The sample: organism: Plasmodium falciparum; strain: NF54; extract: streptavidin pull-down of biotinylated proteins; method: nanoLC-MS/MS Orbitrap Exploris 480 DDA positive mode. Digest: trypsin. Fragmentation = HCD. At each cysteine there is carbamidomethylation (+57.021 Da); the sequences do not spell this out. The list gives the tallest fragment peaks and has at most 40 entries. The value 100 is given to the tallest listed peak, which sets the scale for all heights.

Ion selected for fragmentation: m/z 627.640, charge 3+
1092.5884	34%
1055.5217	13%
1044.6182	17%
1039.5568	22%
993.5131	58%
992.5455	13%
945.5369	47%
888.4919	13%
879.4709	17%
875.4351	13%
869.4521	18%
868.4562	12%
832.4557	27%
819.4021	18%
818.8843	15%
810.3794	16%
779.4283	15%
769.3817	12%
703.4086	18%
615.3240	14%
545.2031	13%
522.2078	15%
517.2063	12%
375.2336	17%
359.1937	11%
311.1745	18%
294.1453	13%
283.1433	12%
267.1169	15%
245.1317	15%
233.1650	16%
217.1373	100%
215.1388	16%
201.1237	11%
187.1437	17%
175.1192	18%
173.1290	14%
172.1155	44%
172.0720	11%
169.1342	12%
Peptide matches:
1) MIEDYHVNYNNILSR (prob. 99%)
Modifications: none; Theoretical neutral mass: 1879.8887 Da; Bond coverage: 9 of 14; Order not shown by the fragments: E3-Y5, Y9-I12
Annotated peaks:
| m/z | ion |
|---|---|
| 175.1192 | y1 |
| 217.1373 | a2 |
| 245.1317 | b2 |
| 375.2336 | y3 |
| 545.2031 | EDYH internal |
| 615.3240 | y10++ |
| 810.3794 | b13++ |
| 818.8843 | y13++ |
| 875.4351 | y14++ |
| 879.4709 | y7 |
| 993.5131 | y8 |
| 1092.5884 | y9 |